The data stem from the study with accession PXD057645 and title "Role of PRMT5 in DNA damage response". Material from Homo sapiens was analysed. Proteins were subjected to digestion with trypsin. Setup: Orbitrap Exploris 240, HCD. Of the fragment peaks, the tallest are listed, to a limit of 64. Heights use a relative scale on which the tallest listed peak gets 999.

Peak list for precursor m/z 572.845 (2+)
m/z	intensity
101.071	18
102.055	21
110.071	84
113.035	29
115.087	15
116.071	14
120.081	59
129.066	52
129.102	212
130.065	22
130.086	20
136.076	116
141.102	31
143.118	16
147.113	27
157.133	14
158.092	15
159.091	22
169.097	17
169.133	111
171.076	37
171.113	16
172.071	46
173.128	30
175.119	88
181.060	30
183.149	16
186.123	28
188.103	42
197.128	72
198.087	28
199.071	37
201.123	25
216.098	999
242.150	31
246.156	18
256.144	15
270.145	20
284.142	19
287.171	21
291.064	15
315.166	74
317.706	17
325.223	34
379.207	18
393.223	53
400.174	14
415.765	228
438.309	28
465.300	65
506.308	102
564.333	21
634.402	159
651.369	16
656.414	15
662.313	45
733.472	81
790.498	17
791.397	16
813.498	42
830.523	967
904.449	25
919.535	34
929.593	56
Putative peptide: TNVPVKLFAR
Certainty: 0.99
Close rivals: none
Molecular formula: C53H89N15O13 | Explained intensity: 73% | Protein's organism: Homo sapiens | Residues the ladder does not order: T1-N2
Peak identities:
101.071	18	unassigned
102.055	21	unassigned
110.071	84	unassigned
113.035	29	unassigned
115.087	15	unassigned
116.071	14	unassigned
120.081	59	imm. F
129.066	52	unassigned
129.102	212	unassigned
130.065	22	unassigned
130.086	20	unassigned
136.076	116	unassigned
141.102	31	unassigned
143.118	16	unassigned
147.113	27	unassigned
157.133	14	unassigned
158.092	15	y1-NH3+
159.091	22	unassigned
169.097	17	unassigned
169.133	111	int VP-CO
171.076	37	unassigned
171.113	16	unassigned
172.071	46	unassigned
173.128	30	unassigned
175.119	88	y1+
181.060	30	unassigned
183.149	16	unassigned
186.123	28	unassigned
188.103	42	a2+
197.128	72	int VP
198.087	28	b2-H2O+
199.071	37	b2-NH3+
201.123	25	unassigned
216.098	999	b2+
242.150	31	unassigned
246.156	18	y2+
256.144	15	unassigned
270.145	20	unassigned
284.142	19	unassigned
287.171	21	a3+
291.064	15	unassigned
315.166	74	b3+
317.706	17	y5++
325.223	34	int PVK
379.207	18	unassigned
393.223	53	y3+
400.174	14	unassigned
415.765	228	y7++
438.309	28	int PVKL
465.300	65	y8++
506.308	102	y4+
564.333	21	prec-NH3++
634.402	159	y5+
651.369	16	unassigned
656.414	15	int PVKLFA
662.313	45	unassigned
733.472	81	y6+
790.498	17	unassigned
791.397	16	unassigned
813.498	42	y7-NH3+
830.523	967	y7+
904.449	25	unassigned
919.535	34	unassigned
929.593	56	y8+